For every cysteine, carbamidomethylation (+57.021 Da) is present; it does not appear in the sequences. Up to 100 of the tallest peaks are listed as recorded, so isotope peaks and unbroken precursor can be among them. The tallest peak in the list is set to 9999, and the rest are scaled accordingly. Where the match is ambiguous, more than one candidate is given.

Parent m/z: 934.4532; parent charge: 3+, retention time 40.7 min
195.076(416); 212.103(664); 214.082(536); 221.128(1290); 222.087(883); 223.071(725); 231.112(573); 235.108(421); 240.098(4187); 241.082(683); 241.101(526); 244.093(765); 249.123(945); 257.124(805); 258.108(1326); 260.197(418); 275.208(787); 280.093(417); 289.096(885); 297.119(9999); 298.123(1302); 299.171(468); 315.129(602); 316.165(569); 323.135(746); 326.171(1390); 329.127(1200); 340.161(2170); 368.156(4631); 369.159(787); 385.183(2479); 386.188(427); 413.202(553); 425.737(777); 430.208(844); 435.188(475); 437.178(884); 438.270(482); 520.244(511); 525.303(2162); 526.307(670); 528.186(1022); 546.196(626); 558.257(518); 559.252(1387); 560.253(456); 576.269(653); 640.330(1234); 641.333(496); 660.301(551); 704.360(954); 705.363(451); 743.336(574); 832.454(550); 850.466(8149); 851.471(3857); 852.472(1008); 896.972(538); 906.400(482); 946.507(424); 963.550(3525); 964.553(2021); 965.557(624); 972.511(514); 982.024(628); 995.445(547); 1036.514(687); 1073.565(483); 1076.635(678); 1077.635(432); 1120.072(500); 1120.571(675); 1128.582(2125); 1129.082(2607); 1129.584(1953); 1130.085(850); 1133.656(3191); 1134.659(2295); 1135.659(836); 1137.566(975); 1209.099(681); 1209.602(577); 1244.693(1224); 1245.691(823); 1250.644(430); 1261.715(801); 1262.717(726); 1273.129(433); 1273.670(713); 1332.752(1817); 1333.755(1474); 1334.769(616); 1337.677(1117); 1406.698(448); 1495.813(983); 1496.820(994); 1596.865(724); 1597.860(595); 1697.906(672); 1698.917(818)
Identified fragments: 297.119 is b3-18, 850.466 is y7, 368.156 is b4-18, 240.098 is b2-18, 851.471 is y7 isotope, 963.550 is y8, 1133.656 is y10, 1129.082 is y20^2+ isotope, 1134.659 is y10 isotope, 525.303 is y4, 1128.582 is y20^2+, 964.553 is y8 isotope, 1129.584 is y20^2+ 2nd isotope, 1332.752 is y12, 1333.755 is y12 isotope, 326.171 is int(PID), 559.252 is int(PAFNE), 258.108 is b2, 298.123 is b3-18 isotope, 640.330 is y5, 1244.693 is y11-17, 329.127 is int(ACP), 528.186 is b5-18, 852.472 is y7 2nd isotope, 1496.820 is y13 isotope, 1495.813 is y13, 704.360 is int(PIDSYK), 289.096 is int(GAC), 1130.085 is y20^2+ 3rd isotope, 430.208 is int(PAFN), 1135.659 is y10 2nd isotope, 1245.691 is y11-17 isotope, 1698.917 is y15 isotope, 257.124 is int(QGA), 1261.715 is y11, 275.208 is y2, 369.159 is b4-18 isotope, 425.737 is y7^2+, 244.093 is int(NE), 1262.717 is y11 isotope, 1596.865 is y14, 241.082 is b2-17, 1076.635 is y9, 1120.571 is y20-17^2+ isotope, 1697.906 is y15, 526.307 is y4 isotope, 576.269 is int(PIDSY), 546.196 is b5, 965.557 is y8 2nd isotope, 1334.769 is y12 2nd isotope, 315.129 is b3, 1597.860 is y14 isotope, 316.165 is int(PAF), 413.202 is int(PIDS), 660.301 is int(PAFNET), 832.454 is y7-18, 241.101 is b2-18 isotope, 1120.072 is y20-17^2+, 641.333 is y5 isotope, 438.270 is y3, 299.171 is int(QGI), 560.253 is int(PAFNE) isotope, 705.363 is int(PIDSYK) isotope, 1077.635 is y9 isotope, 235.108 is int(YA)
Interpretation: EQGACPAFNETTYAQGILPIDSYKK
Reliability: almost certain
Other contenders: none
PTMs: only the fixed ones | Molecular formula: C124H189N31O41S | Theoretical neutral mass: 2800.3378 Da | Bonds covered: 16 of 24 | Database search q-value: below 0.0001 | From protein: Ribonucleoside-diphosphate reductase (nrdA, B6EN43) | Organism: Aliivibrio salmonicida | Observed mass: 2800.338 Da

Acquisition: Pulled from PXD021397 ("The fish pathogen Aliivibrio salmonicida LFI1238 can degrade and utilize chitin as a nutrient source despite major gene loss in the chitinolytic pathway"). Sample: Aliivibrio salmonicida LFI1238. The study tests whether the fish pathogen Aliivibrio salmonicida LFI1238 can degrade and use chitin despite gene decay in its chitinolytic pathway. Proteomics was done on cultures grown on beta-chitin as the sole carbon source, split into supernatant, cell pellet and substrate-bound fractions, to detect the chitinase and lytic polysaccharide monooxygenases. The sample: strain: LFI1238; medium: minimal medium with 1% beta-chitin as sole carbon source; time: mid-exponential phase. The protein sample was treated with trypsin for digestion. Mass spectrometer: Q Exactive. Fragmentation method: HCD.